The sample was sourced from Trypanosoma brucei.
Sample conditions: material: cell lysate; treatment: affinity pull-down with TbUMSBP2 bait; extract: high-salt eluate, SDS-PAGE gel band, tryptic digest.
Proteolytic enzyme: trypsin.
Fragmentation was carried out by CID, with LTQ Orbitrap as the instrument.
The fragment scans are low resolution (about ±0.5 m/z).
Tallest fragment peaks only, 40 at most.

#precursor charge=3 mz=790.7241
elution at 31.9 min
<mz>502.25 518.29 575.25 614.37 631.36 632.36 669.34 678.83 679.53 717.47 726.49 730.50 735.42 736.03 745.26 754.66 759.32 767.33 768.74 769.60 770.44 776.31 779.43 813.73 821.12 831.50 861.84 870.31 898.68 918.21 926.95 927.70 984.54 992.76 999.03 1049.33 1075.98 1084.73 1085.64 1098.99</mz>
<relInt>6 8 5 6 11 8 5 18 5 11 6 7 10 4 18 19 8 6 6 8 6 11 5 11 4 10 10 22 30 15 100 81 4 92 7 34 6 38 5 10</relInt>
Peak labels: 502.25 is y4 | 631.36 is y5 | 730.50 is y6 | 831.50 is y7 | 678.83 is y11++ | 735.42 is y12++ | 813.73 is y14++ | 898.68 is y16++ | 926.95 is y17++ | 992.76 is y18++ | 1049.33 is y19++ | 1084.73 is y20++ | 518.29 is b5 | 575.25 is b6 | 821.12 is b16++ | 999.03 is b19++ | 1098.99 is b21++ | 726.49 is y12-H2O++ | 918.21 is y17-H2O++ | 870.31 is y15++ or b17++
Match: AMALMGGIGVIHNNC[Carbamidomethyl]TVEQQAR
Assignment confidence: very strong, 99%
Runners-up: none
Mods: carbamidomethylation on C15; Formula: C97H164N32O31S3; Theoretical neutral mass: 2369.1402 Da; Explained intensity: 66%; Backbone bonds with an ion: 14 of 21; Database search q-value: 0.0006; Species: Trypanosoma brucei; Observed mass: 2369.150 Da